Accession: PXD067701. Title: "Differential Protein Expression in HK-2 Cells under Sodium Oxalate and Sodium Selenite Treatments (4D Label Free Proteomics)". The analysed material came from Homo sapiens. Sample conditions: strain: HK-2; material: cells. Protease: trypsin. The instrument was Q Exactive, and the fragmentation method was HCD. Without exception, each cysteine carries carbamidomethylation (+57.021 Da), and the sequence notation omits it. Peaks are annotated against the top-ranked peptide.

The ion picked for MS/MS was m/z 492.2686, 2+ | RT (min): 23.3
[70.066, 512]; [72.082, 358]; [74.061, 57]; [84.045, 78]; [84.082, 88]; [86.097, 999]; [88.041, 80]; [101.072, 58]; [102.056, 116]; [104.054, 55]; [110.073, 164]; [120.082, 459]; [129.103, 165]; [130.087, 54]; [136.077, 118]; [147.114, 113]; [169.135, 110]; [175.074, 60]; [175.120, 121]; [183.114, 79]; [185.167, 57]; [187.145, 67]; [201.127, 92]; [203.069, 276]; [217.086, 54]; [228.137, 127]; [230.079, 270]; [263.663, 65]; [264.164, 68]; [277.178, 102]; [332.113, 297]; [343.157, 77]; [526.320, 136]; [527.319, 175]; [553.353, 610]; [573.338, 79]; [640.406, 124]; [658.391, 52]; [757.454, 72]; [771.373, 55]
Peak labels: 175.120 -> y1 +R | 553.353 -> y5 | 277.178 -> y5++ | 203.069 -> b2 +SD | 332.113 -> b3 +E | 175.074 -> a2 | 70.066 -> immonium P | 72.082 -> immonium V | 84.045 -> immonium E-H2O | 86.097 -> immonium L/I | 88.041 -> immonium D | 102.056 -> immonium E
Best match: SDEVPLAPR
Probability correct: 0.90
PTMs: none
Calculated monoisotopic mass: 982.5084 Da
Precursor error: +14.5 ppm
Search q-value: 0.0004
Organism: Homo sapiens
Specificity: one end was not made by the enzyme